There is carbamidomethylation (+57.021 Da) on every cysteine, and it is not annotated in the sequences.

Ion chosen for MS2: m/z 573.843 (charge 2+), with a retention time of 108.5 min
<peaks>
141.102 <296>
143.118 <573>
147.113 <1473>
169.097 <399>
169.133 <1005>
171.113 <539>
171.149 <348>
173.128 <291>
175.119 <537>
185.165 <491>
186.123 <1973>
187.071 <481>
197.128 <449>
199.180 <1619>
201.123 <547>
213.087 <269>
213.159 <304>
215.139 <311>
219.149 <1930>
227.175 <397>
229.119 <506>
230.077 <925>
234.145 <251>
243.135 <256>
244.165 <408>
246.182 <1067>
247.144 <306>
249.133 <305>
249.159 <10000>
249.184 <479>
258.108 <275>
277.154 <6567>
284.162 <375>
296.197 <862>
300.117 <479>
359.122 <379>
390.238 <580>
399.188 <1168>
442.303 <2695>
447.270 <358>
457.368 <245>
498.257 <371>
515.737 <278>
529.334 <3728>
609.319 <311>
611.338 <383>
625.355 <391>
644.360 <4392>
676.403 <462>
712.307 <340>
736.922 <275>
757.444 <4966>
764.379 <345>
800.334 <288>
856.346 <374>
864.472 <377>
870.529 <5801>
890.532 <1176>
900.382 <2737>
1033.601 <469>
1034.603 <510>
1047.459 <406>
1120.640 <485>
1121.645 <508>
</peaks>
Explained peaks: 249.159 a2, 277.154 b2, 870.529 y8, 757.444 y7, 644.360 y6, 529.334 y5, 442.303 y4, 199.180 internal LI-CO, 147.113 y1, 399.188 internal DSPV, 246.182 y2, 169.133 internal PV-CO, 296.197 internal PVV, 390.238 b3, 201.123 internal ID-CO, 1034.603 y9 isotope, 229.119 internal ID, 300.117 internal DSP, 1033.601 y9, 197.128 internal PV, 227.175 internal LI, 284.162 internal SPV
Top hit: LYLIDSPVVK
Match probability: 0.99
Chemical formula: C55H91N11O15; Share of listed intensity explained: 69%; Cleavages seen: 8 of 9; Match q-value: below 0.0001; Source protein: Isoleucine--tRNA ligase (ileS, Q6MKX0); Residues: 628-637; Protein's organism: Bdellovibrio bacteriovorus; Observed mass: 1145.671 Da; Order not shown by the fragments: P7-V8

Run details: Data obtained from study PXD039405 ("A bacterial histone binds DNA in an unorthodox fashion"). Digestion of the proteins employed trypsin. MS/MS fragmentation: HCD.